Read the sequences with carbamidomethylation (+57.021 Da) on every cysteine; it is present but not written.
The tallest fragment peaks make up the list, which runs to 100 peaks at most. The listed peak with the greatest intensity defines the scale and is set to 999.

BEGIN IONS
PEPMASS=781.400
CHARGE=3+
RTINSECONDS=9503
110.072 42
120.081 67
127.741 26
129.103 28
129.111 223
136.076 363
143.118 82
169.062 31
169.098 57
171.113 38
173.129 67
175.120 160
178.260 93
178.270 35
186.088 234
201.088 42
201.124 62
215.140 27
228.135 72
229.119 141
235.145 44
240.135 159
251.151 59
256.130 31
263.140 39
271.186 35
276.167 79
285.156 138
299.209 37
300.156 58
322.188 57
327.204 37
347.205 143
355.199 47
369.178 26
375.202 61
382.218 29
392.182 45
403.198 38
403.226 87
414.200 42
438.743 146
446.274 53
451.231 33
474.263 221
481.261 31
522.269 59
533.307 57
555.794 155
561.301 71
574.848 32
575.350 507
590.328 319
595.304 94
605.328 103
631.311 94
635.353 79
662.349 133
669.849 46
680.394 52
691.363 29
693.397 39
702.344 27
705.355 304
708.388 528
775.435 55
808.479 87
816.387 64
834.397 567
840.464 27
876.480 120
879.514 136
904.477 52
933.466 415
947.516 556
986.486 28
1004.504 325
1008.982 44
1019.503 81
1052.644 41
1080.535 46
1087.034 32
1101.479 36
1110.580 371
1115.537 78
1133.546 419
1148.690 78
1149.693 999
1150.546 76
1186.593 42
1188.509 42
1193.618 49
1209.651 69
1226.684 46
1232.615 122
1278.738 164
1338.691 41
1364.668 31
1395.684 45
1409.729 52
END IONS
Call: HLMVNIPAAYVEAVEDGSVATR (very high)
Formula: C102H164N28O33S
Bond coverage: 19 of 21
Source protein: Peptidoglycan binding protein (Involved in cell wall degradation) (RHE_CH01507, Q2KA26)
Protein positions: 198-219
Observed mass: 2341.178 Da
Peak assignments:
m/z 110.072: immonium H
m/z 136.076: immonium Y
m/z 143.118: internal AV-28
m/z 169.098: internal PA
m/z 171.113: internal AV
m/z 175.120: y1
m/z 201.088: internal EA
m/z 201.124: internal VE-28
m/z 228.135: internal NI
m/z 229.119: internal VE
m/z 235.145: internal YV-28
m/z 240.135: internal PAA
m/z 251.151: b2
m/z 263.140: internal YV
m/z 276.167: y2
m/z 300.156: internal VEA
m/z 327.204: internal VNI
m/z 347.205: y3
m/z 392.182: internal YVE
m/z 403.198: internal PAAY
m/z 403.226: b7(2+)
m/z 438.743: b8(2+)
m/z 446.274: y4
m/z 474.263: b9(2+)
m/z 481.261: b4
m/z 533.307: y5
m/z 555.794: b10(2+)
m/z 590.328: y6
m/z 595.304: b5
m/z 605.328: b11(2+)
m/z 631.311: internal PAAYVE
m/z 669.849: b12(2+)
m/z 680.394: a6
m/z 691.363: b6-17
m/z 705.355: y7
m/z 708.388: b6
m/z 816.387: y8-18
m/z 834.397: y8
m/z 876.480: b8
m/z 933.466: y9
m/z 947.516: b9
m/z 986.486: y10-18
m/z 1004.504: y10
m/z 1110.580: b10
m/z 1115.537: y11-18
m/z 1133.546: y11
m/z 1209.651: b11
m/z 1232.615: y12
m/z 1338.691: b12
m/z 1395.684: y13
m/z 1409.729: b13

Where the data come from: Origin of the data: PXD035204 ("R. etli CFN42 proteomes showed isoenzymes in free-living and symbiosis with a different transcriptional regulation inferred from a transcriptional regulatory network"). In terms of species, the sample is from Rhizobium etli CFN 42. Recorded for this sample: strain: CFN42; material: free-living cells; setting: free-living culture; time: 6 h growth; medium: minimal medium with ammonium chloride and succinate. The digestion used trypsin. Instrument = LTQ; fragmentation = HCD.